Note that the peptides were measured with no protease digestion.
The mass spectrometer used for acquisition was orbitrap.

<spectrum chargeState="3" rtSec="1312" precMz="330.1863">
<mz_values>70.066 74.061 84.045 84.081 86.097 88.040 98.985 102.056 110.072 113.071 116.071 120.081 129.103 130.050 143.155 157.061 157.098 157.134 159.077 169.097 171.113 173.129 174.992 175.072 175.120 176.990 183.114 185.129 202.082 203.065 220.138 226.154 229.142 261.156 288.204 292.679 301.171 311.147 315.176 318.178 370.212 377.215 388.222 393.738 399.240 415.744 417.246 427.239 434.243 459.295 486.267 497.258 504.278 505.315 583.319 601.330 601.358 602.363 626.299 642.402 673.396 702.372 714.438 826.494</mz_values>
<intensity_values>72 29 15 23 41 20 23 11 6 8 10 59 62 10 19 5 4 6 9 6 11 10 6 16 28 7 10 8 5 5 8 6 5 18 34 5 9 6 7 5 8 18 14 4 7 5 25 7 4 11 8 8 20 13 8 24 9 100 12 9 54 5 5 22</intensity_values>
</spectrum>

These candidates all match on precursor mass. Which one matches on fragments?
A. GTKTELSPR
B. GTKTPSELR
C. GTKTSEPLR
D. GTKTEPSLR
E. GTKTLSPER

GTKTPSELR, candidate B.

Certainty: secure
Ions assigned:
- 70.07: Imm-P
- 86.10: Imm-L/I
- 288.20: y2
- 74.06: Imm-T
- 175.12: y1
- 417.25: y3
- 601.33: y5
- 84.08: Imm-K-17
- 504.28: y4
- 84.05: Imm-E-18
- 388.22: b4
- 102.06: Imm-E
- 301.17: y5^2
- 159.08: b2
- 583.32: y5-18
- 486.27: y4-18
- 370.21: b4-18
- 399.24: y3-18
- 702.37: y6
- 415.74: y7^2